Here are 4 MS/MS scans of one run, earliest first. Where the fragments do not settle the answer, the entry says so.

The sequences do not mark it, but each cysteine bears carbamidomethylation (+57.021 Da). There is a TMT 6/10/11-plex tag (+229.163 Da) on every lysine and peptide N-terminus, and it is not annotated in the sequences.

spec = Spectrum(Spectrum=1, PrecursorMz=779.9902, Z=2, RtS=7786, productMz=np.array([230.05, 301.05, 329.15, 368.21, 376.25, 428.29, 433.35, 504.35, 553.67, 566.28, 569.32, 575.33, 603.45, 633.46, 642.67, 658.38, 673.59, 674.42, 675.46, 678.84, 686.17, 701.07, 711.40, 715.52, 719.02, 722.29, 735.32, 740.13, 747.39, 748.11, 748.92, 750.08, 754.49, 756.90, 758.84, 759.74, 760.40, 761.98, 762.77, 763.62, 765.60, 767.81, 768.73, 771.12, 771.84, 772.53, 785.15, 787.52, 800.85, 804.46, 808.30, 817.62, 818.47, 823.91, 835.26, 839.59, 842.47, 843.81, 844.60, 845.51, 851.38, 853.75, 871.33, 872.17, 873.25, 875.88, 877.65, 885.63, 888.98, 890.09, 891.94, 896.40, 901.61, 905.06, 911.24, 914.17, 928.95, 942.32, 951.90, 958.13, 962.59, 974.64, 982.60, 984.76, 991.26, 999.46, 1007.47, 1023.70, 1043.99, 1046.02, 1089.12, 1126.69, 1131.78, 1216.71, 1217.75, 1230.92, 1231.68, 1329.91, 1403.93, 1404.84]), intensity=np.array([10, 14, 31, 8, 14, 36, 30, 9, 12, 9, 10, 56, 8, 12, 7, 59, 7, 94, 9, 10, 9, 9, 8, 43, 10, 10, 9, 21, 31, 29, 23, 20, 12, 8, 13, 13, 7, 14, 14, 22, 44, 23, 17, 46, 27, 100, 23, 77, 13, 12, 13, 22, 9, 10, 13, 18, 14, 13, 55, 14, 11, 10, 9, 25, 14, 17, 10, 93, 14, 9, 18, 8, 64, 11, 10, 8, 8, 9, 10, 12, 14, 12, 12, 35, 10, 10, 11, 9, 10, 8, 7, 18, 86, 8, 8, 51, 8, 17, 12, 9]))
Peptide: VVFVLGGPGAGK
Match confidence: 99%
Peak assignments: y7 (772.53) | b4 (674.42) | y8 (885.63) | y10 (1131.78) | b5 (787.52) | b7 (901.61) | y5 (658.38) | b3 (575.33) | b6 (844.60) | y11 (1230.92) | p-H2O^2 (771.12) | y6 (715.52) | b2 (428.29) | y9 (984.76) | b1 (329.15) | y2 (433.35) | b10 (1126.69) | y1 (376.25) | b6 iso1 (845.51) | y3 (504.35) | b4 iso1 (675.46)

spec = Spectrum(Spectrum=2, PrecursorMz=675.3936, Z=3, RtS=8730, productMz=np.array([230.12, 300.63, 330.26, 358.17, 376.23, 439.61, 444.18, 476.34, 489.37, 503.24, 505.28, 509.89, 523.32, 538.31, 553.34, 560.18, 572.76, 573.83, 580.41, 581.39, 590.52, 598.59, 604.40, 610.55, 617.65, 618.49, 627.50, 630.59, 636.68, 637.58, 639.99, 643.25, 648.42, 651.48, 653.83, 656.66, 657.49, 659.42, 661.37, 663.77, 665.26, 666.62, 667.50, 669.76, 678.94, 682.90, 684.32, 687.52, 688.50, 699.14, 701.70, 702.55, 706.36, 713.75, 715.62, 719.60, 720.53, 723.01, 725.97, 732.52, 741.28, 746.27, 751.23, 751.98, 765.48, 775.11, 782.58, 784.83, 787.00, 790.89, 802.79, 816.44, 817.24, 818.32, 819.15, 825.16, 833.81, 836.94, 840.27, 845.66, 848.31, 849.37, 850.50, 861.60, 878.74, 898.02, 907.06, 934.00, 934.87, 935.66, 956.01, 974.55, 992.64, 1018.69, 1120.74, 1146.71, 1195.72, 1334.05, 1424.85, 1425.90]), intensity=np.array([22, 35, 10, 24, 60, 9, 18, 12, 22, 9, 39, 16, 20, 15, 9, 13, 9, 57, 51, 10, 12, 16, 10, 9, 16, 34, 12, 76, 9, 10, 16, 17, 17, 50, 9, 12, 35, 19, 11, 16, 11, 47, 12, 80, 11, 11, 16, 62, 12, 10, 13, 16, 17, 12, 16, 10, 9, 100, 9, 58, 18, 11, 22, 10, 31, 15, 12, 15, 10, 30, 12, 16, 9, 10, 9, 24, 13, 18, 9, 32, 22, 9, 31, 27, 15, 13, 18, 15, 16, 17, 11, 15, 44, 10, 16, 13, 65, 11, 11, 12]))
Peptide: RVDFSLAGALNAGFK
Match confidence: 99%
Peak assignments: b12^2 (723.01) | p-H2O^3 (669.76) | b10^2 (630.59) | b11^2 (687.52) | y1 (376.23) | b9^2 (573.83) | y3 (580.41) | y4 (651.48) | y2-H2O (505.28) | b3^2 (300.63) | y5 (765.48) | b14^2 (825.16) | y2 (523.32) | b7^2 (509.89) | b8^2 (538.31) | y6 (878.74) | b9 (1146.71) | y12 iso1 (1425.90) | y12 (1424.85) | y3 iso1 (581.39) | b7 (1018.69)

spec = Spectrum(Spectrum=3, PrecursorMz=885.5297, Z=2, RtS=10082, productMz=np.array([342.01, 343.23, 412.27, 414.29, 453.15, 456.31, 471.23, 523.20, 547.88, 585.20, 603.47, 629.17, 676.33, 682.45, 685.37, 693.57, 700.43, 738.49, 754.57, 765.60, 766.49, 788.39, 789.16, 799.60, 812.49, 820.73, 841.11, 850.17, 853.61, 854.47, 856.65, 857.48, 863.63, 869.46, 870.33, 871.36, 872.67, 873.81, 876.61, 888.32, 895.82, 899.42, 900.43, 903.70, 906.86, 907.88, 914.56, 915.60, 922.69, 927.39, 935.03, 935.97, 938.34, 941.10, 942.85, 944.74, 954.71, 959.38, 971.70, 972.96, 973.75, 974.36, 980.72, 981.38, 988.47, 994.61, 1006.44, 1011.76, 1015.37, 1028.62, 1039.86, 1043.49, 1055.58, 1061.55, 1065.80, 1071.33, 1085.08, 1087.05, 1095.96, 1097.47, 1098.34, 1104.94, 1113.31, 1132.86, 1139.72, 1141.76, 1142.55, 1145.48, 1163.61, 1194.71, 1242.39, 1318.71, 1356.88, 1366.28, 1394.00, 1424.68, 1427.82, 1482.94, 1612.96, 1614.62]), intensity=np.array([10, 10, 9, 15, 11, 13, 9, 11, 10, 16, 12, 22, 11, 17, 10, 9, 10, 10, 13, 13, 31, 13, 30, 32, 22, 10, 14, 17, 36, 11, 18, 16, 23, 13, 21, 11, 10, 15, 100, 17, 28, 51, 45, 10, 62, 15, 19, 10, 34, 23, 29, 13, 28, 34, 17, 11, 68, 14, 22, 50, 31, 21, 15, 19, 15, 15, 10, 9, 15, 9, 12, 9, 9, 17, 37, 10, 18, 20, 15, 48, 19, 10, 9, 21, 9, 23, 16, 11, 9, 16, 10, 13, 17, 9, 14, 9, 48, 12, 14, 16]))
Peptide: IAGGTGITPMLQLIR
Match confidence: 99%
Peak assignments: p-H2O^2 (876.61) | y14 (1427.82) | b7 (799.60) | y10 (1141.76) | y8 (971.70) | y13 (1356.88) | b2 (414.29) | b13 (1482.94) | b3 (471.23)

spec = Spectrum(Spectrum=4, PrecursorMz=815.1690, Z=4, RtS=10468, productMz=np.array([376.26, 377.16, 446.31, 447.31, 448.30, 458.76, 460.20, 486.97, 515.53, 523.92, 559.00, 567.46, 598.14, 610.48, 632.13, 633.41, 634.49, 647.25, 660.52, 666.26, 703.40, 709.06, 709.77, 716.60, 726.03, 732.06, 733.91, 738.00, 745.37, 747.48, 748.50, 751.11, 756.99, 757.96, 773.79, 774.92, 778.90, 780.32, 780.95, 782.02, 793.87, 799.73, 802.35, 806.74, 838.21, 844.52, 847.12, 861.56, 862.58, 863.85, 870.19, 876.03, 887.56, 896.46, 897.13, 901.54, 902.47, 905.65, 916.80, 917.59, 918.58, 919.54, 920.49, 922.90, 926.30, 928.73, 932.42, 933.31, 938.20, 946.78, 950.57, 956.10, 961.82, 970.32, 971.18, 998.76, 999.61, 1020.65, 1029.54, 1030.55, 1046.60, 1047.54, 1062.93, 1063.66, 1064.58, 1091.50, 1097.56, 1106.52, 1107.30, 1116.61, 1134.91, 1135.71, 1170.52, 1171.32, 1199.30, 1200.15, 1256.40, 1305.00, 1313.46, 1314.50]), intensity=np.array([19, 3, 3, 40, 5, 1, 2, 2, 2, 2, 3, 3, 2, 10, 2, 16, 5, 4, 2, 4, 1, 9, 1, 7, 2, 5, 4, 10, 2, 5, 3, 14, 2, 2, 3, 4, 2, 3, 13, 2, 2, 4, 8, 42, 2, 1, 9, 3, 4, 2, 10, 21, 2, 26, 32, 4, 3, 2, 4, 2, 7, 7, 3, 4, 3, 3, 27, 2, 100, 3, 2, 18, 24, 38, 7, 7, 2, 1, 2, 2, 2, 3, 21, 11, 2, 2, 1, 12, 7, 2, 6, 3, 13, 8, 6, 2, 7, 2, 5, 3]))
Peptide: SGPFGQIFRPDNFVFGQ(+0.98)SGAGNNWAK
Match confidence: 60%
Also possible: SGPFGQIFRPDNFVFGQSGAGN(+0.98)NWAK 10%; SGPFGQ(+0.98)IFRPDNFVFGQSGAGNNWAK 10%; SGPFGQIFRPDN(+0.98)FVFGQSGAGNNWAK 10%
Same sequence; the site is what is uncertain.
Peak assignments, assuming the first: y2 (447.31) | b15^2 (970.32) | b14^2 (896.46) | b17^2 (1062.93) | y1 (376.26) | y3 (633.41) | b20^2 (1170.52) | b18^2 (1106.52) | b8 (1063.66) | b9^2 (610.48) | b13^2 (847.12) | b16^2 (998.76) | y6 (918.58) | b21^2 (1199.30) | y4 (747.48) | y2 iso1 (448.30) | y3 iso1 (634.49) | y5 (861.56) | y1 iso1 (377.16) | y4 iso1 (748.50) | b8 iso1 (1064.58)

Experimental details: Source organism: Homo sapiens. Proteins were subjected to digestion with trypsin. These are CID spectra acquired on Orbitrap Fusion. The fragment scans are low resolution (about ±0.5 m/z).